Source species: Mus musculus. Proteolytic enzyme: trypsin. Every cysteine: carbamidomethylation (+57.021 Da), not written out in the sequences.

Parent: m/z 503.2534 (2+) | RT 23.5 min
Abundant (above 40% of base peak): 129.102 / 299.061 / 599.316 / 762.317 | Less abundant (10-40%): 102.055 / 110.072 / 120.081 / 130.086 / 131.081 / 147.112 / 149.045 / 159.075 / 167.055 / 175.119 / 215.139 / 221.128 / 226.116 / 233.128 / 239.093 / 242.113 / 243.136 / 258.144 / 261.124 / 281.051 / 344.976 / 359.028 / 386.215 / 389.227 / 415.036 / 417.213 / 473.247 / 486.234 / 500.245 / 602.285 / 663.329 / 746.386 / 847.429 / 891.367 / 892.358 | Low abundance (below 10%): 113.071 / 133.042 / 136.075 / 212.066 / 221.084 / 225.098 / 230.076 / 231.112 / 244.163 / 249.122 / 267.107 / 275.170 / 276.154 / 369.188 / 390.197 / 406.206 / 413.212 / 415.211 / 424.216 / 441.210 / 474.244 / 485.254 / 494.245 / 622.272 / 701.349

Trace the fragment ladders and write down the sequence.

The 2+ precursor at m/z 503.2534 corresponds to a neutral mass of 1004.492 Da.

y ions read from the C-terminal end; the starting point is water plus a proton (19.018):
y1 147.112: +128.094 = K
y2 276.154: +129.042 = E
y3 413.212: +137.058 = H
y4 500.245: +87.033 = S
y5 599.316: +99.071 = V
y6 746.386: +147.070 = F
y7 847.429: +101.043 = T
What is left from the last y ion to MH+: 158.07 = a gap (could be A + S, or G + T, in either order)

The steps fix <158.07>TFVSHEK, where a mass stands for residues that they leave open.

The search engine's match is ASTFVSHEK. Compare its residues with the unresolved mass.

158.07: AS, 158.069 by calculation
Calculated mass 1004.493 Da; observed 1004.492 Da.

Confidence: 99%
Interpreted peaks: immonium E = 102.055 | immonium H = 110.072 | immonium F = 120.081 | y_1-H2O = 129.102 | y_1-NH3 = 130.086 | a_2 = 131.081 | y_1 = 147.112 | b_2 = 159.075 | b_3-H2O = 242.113 | y_2-H2O = 258.144 | y_2 = 276.154 | y_3 = 413.212 | y_7-H2O++ = 415.211 | y_7++ = 424.216 | parent-H2O++ = 494.245 | y_4 = 500.245 | y_5 = 599.316 | y_6 = 746.386 | y_7 = 847.429
Probable second peptide in the scan: IECESPNR (2+), giving y_1 = 175.119 | y_3 = 386.215 | y_4 = 473.247 | y_5 = 602.285 | y_6 = 762.317